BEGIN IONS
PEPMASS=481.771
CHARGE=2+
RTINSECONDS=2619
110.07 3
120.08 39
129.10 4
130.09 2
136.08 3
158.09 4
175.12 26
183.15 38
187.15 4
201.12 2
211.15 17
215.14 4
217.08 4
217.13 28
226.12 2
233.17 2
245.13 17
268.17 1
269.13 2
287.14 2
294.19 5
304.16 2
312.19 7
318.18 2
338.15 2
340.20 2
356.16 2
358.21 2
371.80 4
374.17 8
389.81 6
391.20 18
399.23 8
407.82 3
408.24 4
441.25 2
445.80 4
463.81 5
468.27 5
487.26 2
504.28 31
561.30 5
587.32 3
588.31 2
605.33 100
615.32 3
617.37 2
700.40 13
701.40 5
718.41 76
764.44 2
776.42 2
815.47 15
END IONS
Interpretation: FPLTISER (99%)
Modified residues: none
Theoretical neutral mass: 961.5233 Da
Cleavages seen: 7 of 7
Precursor neutral mass: 961.527 Da
Peaks accounted for: 605.33 -> y5, 718.41 -> y6, 120.08 -> F immonium, 183.15 -> int PL-CO, 504.28 -> y4, 217.13 -> a2, 175.12 -> y1, 391.20 -> y3, 211.15 -> int PL, 245.13 -> b2, 815.47 -> y7, 700.40 -> y6-H2O, 374.17 -> y3-NH3, 399.23 -> y7-H2O++, 312.19 -> int PLT, 187.15 -> int LT-CO, 215.14 -> int LT, 408.24 -> y7++, 158.09 -> y1-NH3, 217.08 -> int SE, 587.32 -> y5-H2O, 201.12 -> int IS, 340.20 -> b3-H2O, 304.16 -> y2, 487.26 -> y4-NH3, 287.14 -> y2-NH3, 588.31 -> y5-NH3, 441.25 -> b4-H2O, 358.21 -> b3

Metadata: Organism: Homo sapiens. The technique used to fragment the peptides was HCD.